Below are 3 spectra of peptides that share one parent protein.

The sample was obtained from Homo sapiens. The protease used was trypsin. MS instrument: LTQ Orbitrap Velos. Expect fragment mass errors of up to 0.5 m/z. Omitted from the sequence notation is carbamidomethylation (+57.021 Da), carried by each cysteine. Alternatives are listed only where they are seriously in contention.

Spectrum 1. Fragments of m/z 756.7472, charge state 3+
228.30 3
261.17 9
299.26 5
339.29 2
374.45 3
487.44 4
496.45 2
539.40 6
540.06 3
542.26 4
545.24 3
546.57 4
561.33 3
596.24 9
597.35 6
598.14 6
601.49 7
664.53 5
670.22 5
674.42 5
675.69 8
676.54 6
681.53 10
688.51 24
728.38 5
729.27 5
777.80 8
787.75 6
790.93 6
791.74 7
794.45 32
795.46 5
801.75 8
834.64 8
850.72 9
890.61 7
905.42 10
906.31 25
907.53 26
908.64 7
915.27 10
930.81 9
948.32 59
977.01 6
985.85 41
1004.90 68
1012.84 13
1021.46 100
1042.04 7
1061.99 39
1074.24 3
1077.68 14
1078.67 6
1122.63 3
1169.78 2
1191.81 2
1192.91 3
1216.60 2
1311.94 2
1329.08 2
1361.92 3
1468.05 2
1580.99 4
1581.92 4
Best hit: NLAGPVEIIGNIM(ox)EISNLLNK (confident)
Interpreted peaks:
228.30 3 b2
261.17 9 y2
299.26 5 b3
339.29 2 b4-NH3
374.45 3 y3
487.44 4 y4
496.45 2 ?
539.40 6 y9++
540.06 3 ?
542.26 4 ?
545.24 3 ?
546.57 4 ?
561.33 3 ?
596.24 9 y10++
597.35 6 ?
598.14 6 ?
601.49 7 y5
664.53 5 b7-NH3
670.22 5 ?
674.42 5 ?
675.69 8 ?
676.54 6 ?
681.53 10 b7 or y12++
688.51 24 y6
728.38 5 ?
729.27 5 ?
777.80 8 ?
787.75 6 ?
790.93 6 b15++
791.74 7 ?
794.45 32 b8 or y14++
795.46 5 ?
801.75 8 y7
834.64 8 b16++
850.72 9 ?
890.61 7 b9-NH3
905.42 10 ?
906.31 25 ?
907.53 26 b9
908.64 7 ?
915.27 10 ?
930.81 9 y8
948.32 59 b18++
977.01 6 ?
985.85 41 y18++
1004.90 68 b19++
1012.84 13 ?
1021.46 100 y19++
1042.04 7 ?
1061.99 39 b20++
1074.24 3 ?
1077.68 14 y9
1078.67 6 ?
1122.63 3 ?
1169.78 2 ?
1191.81 2 b12
1192.91 3 ?
1216.60 2 ?
1311.94 2 ?
1329.08 2 ?
1361.92 3 y12
1468.05 2 b14
1580.99 4 b15
1581.92 4 b15 isotope

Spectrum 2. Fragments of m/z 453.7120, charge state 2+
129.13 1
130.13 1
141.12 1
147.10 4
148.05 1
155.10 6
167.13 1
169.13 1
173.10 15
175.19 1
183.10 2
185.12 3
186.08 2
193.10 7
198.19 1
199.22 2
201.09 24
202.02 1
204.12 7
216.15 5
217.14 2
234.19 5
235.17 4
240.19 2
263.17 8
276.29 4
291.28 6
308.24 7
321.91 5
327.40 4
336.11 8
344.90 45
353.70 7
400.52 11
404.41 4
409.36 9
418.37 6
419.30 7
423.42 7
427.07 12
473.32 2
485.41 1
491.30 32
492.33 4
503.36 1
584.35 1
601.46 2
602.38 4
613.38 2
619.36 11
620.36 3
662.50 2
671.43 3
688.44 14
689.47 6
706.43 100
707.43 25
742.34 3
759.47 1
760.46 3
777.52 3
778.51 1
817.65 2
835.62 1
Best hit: AESQSQEK (confident)
Interpreted peaks:
129.13 1 ?
130.13 1 ?
141.12 1 ?
147.10 4 y1
148.05 1 ?
155.10 6 ?
167.13 1 ?
169.13 1 ?
173.10 15 a2
175.19 1 ?
183.10 2 b2-H2O
185.12 3 ?
186.08 2 ?
193.10 7 ?
198.19 1 ?
199.22 2 ?
201.09 24 b2
202.02 1 ?
204.12 7 ?
216.15 5 ?
217.14 2 ?
234.19 5 ?
235.17 4 ?
240.19 2 ?
263.17 8 ?
276.29 4 y2
291.28 6 ?
308.24 7 ?
321.91 5 ?
327.40 4 ?
336.11 8 ?
344.90 45 y6-H2O++
353.70 7 y6++
400.52 11 ?
404.41 4 y3
409.36 9 y7-H2O++
418.37 6 y7++
419.30 7 ?
423.42 7 ?
427.07 12 ?
473.32 2 y4-H2O
485.41 1 ?
491.30 32 y4
492.33 4 y4 isotope
503.36 1 ?
584.35 1 ?
601.46 2 ?
602.38 4 y5-NH3
613.38 2 ?
619.36 11 y5
620.36 3 y5 isotope
662.50 2 ?
671.43 3 ?
688.44 14 y6-H2O
689.47 6 ?
706.43 100 y6
707.43 25 y6 isotope
742.34 3 b7-H2O
759.47 1 ?
760.46 3 b7
777.52 3 ?
778.51 1 ?
817.65 2 ?
835.62 1 ?

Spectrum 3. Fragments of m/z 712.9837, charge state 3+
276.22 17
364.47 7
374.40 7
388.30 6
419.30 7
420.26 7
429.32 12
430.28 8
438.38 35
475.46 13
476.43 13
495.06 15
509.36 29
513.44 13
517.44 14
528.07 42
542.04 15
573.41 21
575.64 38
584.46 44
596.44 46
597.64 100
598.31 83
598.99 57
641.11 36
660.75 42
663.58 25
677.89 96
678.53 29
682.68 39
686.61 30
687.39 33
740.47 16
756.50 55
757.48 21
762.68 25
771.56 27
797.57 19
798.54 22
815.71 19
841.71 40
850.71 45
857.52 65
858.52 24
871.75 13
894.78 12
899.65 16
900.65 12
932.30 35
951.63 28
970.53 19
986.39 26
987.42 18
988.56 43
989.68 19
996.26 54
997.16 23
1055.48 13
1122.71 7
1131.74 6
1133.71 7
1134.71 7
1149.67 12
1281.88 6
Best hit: KEWEGPATSYMTCSAYQK (confident)
Interpreted peaks:
276.22 17 ?
364.47 7 b6++
374.40 7 ?
388.30 6 ?
419.30 7 ?
420.26 7 ?
429.32 12 y7++
430.28 8 ?
438.38 35 y3
475.46 13 ?
476.43 13 ?
495.06 15 y8++
509.36 29 y4
513.44 13 ?
517.44 14 ?
528.07 42 ?
542.04 15 ?
573.41 21 b4
575.64 38 b10++
584.46 44 ?
596.44 46 y5
597.64 100 ?
598.31 83 ?
598.99 57 ?
641.11 36 b11++
660.75 42 ?
663.58 25 ?
677.89 96 ?
678.53 29 ?
682.68 39 ?
686.61 30 ?
687.39 33 ?
740.47 16 ?
756.50 55 y6
757.48 21 y6 isotope
762.68 25 b13-H2O++
771.56 27 b13++
797.57 19 ?
798.54 22 b7
815.71 19 ?
841.71 40 b15-H2O++
850.71 45 b15++
857.52 65 y7
858.52 24 y7 isotope
871.75 13 ?
894.78 12 ?
899.65 16 b8
900.65 12 b8 isotope
932.30 35 b16++
951.63 28 ?
970.53 19 y8-H2O
986.39 26 ?
987.42 18 ?
988.56 43 y8
989.68 19 y8 isotope
996.26 54 b17++
997.16 23 ?
1055.48 13 ?
1122.71 7 ?
1131.74 6 b10-H2O
1133.71 7 y9-H2O
1134.71 7 ?
1149.67 12 b10
1281.88 6 ?

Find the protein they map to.
SH3 and PX domain-containing protein 2A (SH3PXD2A, Q5TCZ1).

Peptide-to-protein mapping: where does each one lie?
NLAGPVEIIGNIMEISNLLNK (333-353), AESQSQEK (765-772), KEWEGPATSYMTCSAYQK (836-853).

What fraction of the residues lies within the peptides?
Of 1133 residues, they cover 47 (4%).